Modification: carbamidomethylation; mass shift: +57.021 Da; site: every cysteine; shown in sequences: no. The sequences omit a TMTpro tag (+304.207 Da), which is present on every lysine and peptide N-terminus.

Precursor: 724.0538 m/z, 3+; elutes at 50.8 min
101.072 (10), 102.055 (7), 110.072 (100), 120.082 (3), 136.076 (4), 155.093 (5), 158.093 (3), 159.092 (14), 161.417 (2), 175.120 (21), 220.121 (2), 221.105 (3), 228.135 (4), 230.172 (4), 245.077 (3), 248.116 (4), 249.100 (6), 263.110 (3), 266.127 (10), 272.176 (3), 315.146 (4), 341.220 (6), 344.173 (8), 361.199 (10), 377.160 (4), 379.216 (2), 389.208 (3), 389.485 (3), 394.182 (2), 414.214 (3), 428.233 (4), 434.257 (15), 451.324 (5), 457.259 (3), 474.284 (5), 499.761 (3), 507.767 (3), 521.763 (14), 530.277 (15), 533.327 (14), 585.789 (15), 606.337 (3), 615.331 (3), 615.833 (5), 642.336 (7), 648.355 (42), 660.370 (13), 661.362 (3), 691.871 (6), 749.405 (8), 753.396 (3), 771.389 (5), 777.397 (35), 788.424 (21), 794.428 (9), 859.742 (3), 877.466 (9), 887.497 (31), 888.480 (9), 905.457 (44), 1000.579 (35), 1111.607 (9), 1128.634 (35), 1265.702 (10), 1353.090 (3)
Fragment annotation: 175.120 = y1 +R; 361.199 = y2 +W; 474.284 = y3 +L; 660.370 = y4 +W; 788.424 = y5 +Q; 887.497 = y6 +V; 1000.579 = y7 +L; 1128.634 = y8 +Q; 1265.702 = y9 +H; 434.257 = b1 +E; 533.327 = b2 +V; 648.355 = b3 +D; 777.397 = b4 +E; 905.457 = b5 +Q; 521.763 = b6^2+ +H; 585.789 = b7^2+ +Q; 642.336 = b8^2+ +L; 691.871 = b9^2+ +V; 158.093 = y1-NH3; 344.173 = y2-NH3; 457.259 = y3-NH3; 771.389 = y5-NH3; 1111.607 = y8-NH3; 753.396 = y11-NH3^2+; 749.405 = a4; 877.466 = a5; 228.135 = int(VQ); 245.077 = int(DE); 266.127 = int(QH); 315.146 = int(QW); 341.220 = int(QLV); 394.182 = int(QHQ); 414.214 = int(VQW); 428.233 = int(QWL); 101.072 = Q immonium; 102.055 = E immonium; 110.072 = H immonium; 159.092 = W immonium
Possible peptides:
  EVDEQHQLVQWLWR 99%
Elemental formula: C93[13C]7H149N25[15N]2O27 | Precursor error: +4.8 ppm | Share of listed intensity explained: 84% | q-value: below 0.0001 | Observed mass: 2169.140 Da

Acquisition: The origin of the sample is Mus musculus. Sample conditions: material: medial prefrontal cortex. Cleavage enzyme: trypsin. The instrument in this experiment was Orbitrap Fusion Lumos.